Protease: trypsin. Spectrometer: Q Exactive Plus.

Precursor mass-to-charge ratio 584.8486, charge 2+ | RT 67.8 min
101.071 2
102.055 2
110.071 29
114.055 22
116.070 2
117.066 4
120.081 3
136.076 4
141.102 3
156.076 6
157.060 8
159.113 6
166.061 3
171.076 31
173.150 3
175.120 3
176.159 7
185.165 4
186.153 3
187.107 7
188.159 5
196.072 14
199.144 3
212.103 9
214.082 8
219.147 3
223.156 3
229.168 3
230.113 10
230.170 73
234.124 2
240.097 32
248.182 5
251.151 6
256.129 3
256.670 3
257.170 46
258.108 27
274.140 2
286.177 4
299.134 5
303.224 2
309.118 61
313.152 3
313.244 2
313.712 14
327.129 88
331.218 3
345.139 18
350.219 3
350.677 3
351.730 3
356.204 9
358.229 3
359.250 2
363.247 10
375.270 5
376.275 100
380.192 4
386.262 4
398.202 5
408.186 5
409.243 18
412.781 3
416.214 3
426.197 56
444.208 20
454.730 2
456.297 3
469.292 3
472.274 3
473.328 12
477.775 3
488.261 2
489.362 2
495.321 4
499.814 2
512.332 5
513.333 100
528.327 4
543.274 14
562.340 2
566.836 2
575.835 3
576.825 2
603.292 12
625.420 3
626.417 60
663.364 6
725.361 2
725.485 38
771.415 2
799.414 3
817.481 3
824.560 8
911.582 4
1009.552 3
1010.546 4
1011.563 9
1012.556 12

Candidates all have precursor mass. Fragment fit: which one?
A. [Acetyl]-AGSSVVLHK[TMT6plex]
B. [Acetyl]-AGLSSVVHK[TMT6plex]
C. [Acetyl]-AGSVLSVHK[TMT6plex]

Choice A, [Acetyl]-AGSSVVLHK[TMT6plex]. b and y ions with a match: 17 for A, 6 for B and 10 for C.

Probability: 99%
Fragment ions:
- y1, 376.275
- y2, 513.333
- y3, 626.417
- y4, 725.485
- y4 2+, 363.247
- y5, 824.560
- y5 2+, 412.781
- y6, 911.582
- y6 2+, 456.297
- y7 2+, 499.814
- y8 2+, 528.327
- b1, 114.055
- b2, 171.076
- b3, 258.108
- b4, 345.139
- b5, 444.208
- b6, 543.274
- y1-NH3, 359.250
- y2-H2O, 495.321
- b3-H2O, 240.097
- b4-H2O, 327.129
- b5-H2O, 426.197
- a3, 230.113
- a5, 416.214
- SV-CO internal, 159.113
- SV internal, 187.107
- VV internal, 199.144
- LH-CO internal, 223.156
- LH internal, 251.151
- SSV-H2O internal, 256.129
- SSV internal, 274.140
- SVV internal, 286.177
- VLH internal, 350.219
- immonium H, 110.071
- cleaved tag, 230.170